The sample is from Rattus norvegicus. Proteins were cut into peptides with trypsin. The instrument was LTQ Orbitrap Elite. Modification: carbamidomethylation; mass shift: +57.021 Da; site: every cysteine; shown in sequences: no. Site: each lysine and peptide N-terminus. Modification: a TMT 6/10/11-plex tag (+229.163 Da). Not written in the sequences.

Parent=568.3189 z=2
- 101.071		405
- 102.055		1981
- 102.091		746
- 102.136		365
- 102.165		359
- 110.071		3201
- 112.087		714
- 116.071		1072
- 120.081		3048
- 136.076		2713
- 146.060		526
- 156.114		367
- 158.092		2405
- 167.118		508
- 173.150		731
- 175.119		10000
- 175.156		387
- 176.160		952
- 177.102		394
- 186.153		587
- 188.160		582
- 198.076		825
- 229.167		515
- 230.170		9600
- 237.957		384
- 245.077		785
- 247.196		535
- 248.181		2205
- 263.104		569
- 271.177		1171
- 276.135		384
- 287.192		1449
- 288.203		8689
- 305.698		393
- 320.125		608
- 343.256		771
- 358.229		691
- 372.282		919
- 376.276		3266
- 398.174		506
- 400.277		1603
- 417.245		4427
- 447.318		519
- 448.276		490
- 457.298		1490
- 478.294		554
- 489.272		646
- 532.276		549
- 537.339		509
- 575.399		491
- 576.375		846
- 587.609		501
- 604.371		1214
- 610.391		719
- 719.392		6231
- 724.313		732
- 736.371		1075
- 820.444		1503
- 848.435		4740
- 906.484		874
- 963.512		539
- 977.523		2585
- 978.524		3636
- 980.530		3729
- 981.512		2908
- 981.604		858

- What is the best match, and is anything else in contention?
  GLGFDEIR (almost certain, 99%)

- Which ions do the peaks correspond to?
  175.119 -> y1 | 288.203 -> y2 | 417.245 -> y3 | 532.276 -> y4 | 736.371 -> y6 | 287.192 -> b1 | 400.277 -> b2 | 457.298 -> b3 | 604.371 -> b4 | 719.392 -> b5 | 848.435 -> b6 | 158.092 -> y1-17 | 271.177 -> y2-17 | 372.282 -> a2 | 576.375 -> a4 | 820.444 -> a6 | 245.077 -> internal-DE | 263.104 -> internal-FD | 320.125 -> internal-GFD | 102.055 -> Imm-E | 112.087 -> Imm-R-17 | 120.081 -> Imm-F | 230.170 -> whole tag

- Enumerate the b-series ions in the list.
  b1, b2, b3, b4, b5 and b6.

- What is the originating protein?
  Syntaxin-8 (Stx8, Q9Z2Q7), residues 134 to 141.

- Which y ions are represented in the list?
  y1, y2, y3, y4 and y6.

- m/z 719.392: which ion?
  The peak at m/z 719.392 is assigned to b5, which represents the first 5 residues (GLGFD), charge 1+.